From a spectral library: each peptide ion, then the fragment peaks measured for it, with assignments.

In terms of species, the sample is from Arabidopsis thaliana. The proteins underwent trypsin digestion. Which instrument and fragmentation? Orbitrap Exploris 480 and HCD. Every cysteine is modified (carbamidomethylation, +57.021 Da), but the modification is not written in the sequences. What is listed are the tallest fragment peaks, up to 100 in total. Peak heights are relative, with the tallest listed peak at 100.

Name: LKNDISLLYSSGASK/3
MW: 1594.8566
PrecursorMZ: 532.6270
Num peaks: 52
120.0793 11
129.0640 8
129.1005 49 y1-H2O
136.0737 100 imm Y
147.1112 17 y1
158.0586 8
159.0216 7
167.0538 9
169.0951 7
173.1267 17
175.1168 22
183.1104 10
187.1417 15
199.1782 9
201.1206 28
211.1042 11
214.1151 15
216.1319 8 y2-H2O
221.0806 33
225.0402 37
228.1311 26
234.1414 24 y2
239.0914 36
249.1563 10
258.3562 7
262.1154 11
276.1609 8
281.0468 8
295.0992 14
299.0587 18
305.1787 9 y3
306.1043 14
315.1597 9
431.2107 6
449.2266 32 y5
450.7411 8
515.2957 8
521.2679 15
536.2609 66 y6
551.1010 11
584.3237 12
642.8610 13
671.3544 16
681.3170 16 y7-H2O
699.3212 70 y7
700.3337 37
735.8818 40
758.4298 14
784.4487 20 b7
812.4033 21 y8
813.3882 10
849.4018 12
Probability: 0.98

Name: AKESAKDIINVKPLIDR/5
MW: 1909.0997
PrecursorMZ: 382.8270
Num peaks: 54
120.0788 6
128.1052 36
129.1004 90
131.1276 7
140.0802 22
141.1005 17
155.0142 23
156.0992 6
158.1266 100
175.1175 34 y1
183.1475 8
186.1213 13
199.1774 37
200.1365 9 b2
201.1199 10
202.0499 6
218.6580 13
226.0505 11
226.1494 6
227.1718 39
243.0762 30
244.2111 34
268.9739 9
273.8233 5
290.1415 48 y2
307.6856 6
313.0325 6
323.2763 22
352.7442 12
353.2401 6
361.7510 48
365.2555 58
365.6880 9 b7^2
371.2300 7 y6^2
373.7367 6
403.2222 13 y3
408.2292 17
409.2845 16
422.2226 13 b8^2
440.2133 9
453.2672 31
477.7862 11 y8^2
479.2925 13
488.2459 10
496.7549 79
504.2704 6
566.2665 12
592.3923 9
613.3601 55 y5
626.2989 7
712.3455 7 b7-H2O
730.3599 6 b7
1427.4030 6
1688.3094 6
Probability: 0.99